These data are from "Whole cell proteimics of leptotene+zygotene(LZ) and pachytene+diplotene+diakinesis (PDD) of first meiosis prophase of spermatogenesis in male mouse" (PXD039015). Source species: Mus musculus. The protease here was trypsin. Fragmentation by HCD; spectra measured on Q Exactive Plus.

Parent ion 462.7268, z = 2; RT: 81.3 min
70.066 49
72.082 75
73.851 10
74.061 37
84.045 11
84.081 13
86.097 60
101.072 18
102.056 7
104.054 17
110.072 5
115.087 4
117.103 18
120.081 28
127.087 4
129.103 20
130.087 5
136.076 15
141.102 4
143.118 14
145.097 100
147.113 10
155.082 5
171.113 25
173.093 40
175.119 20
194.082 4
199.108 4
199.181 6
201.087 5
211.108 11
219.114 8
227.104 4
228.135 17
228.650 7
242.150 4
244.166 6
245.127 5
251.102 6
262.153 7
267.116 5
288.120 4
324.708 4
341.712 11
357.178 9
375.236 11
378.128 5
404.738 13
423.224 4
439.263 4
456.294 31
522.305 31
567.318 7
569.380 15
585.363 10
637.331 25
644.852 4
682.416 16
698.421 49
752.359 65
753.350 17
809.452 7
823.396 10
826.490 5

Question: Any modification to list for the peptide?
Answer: No, none.

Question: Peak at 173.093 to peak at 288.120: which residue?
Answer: Measured gap 115.027 versus residue mass 115.027: a match to aspartate (D).

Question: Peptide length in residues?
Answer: A total of 8 residues.

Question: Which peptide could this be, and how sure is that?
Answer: TADDFLSR, confident, 99%

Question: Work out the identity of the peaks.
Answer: 145.097 = a2; 752.359 = y6; 86.097 = immonium L/I; 173.093 = b2; 74.061 = a1; 522.305 = y4; 120.081 = immonium F; 637.331 = y5; 175.119 = y1; 375.236 = y3; 823.396 = y7; 262.153 = y2; 155.082 = b2-H2O; 378.128 = int DDF; 245.127 = y2-NH3; 288.120 = b3
Probably mixed in: VQELPLAR, 2+, precursor 463.28. Ions: 228.135 = b2; 357.178 = b3; 456.294 = y4; 567.318 = b5; 569.380 = y5; 698.421 = y6